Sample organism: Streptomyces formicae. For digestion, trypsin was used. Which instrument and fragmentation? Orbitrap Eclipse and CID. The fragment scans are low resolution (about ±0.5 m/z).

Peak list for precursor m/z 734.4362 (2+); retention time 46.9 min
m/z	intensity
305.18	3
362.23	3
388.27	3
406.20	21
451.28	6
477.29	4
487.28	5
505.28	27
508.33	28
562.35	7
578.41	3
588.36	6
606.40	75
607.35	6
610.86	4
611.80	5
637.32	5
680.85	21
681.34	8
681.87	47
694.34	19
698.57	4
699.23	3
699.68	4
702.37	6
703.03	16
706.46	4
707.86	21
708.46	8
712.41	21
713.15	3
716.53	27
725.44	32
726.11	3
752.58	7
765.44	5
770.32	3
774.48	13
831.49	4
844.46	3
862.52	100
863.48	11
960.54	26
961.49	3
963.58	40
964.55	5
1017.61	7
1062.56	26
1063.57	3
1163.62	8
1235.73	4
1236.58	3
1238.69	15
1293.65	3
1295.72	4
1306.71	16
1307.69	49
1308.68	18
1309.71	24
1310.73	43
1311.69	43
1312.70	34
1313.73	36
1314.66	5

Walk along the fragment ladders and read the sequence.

The 2+ precursor at m/z 734.4362 corresponds to a neutral mass of 1466.858 Da.

y-ion series, C-terminus onward, starting at 19.018 (water plus a proton):
y1 451.28: +432.26 = K(+304.21)
y2 508.33: +57.05 = G
y3 637.32: +128.99 = E
y4 694.34: +57.02 = G
y5 765.44: +71.10 = A
y6 862.52: +97.08 = P
y7 963.58: +101.06 = T
y8 1062.56: +98.98 = V
The whole peptide (MH+) lies 405.31 above the last y ion, matching T with the terminal +304.21

Reading from the N-terminal end, the b series starts at a proton (1.007):
b1 406.20: +405.19 = T with the terminal +304.21
b2 505.28: +99.08 = V
b3 606.40: +101.12 = T
b5 774.48: +168.08 = a gap, perhaps A + P
b6 831.49: +57.01 = G
b7 960.54: +129.05 = E
b8 1017.61: +57.07 = G
Difference between MH+ less water and the last b ion: 432.24 = K(+304.21)

Record: peptide [TMTpro]-TVTPAGEGK[TMTpro], matched; mass 1466.859 Da, calculated.

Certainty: 0.99
Ion assignments: 451.28 [y1]; 508.33 [y2]; 637.32 [y3]; 694.34 [y4]; 765.44 [y5]; 862.52 [y6]; 963.58 [y7]; 1062.56 [y8]; 406.20 [b1]; 505.28 [b2]; 606.40 [b3]; 774.48 [b5]; 831.49 [b6]; 960.54 [b7]; 1017.61 [b8]; 844.46 [y6-H2O]; 487.28 [b2-H2O]; 588.36 [b3-H2O]; 477.29 [a2]; 578.41 [a3]; 725.44 [parent-H2O++]; 607.35 [b3 13C]; 863.48 [y6 13C]; 961.49 [b7 13C]; 964.55 [y7 13C]; 1063.57 [y8 13C]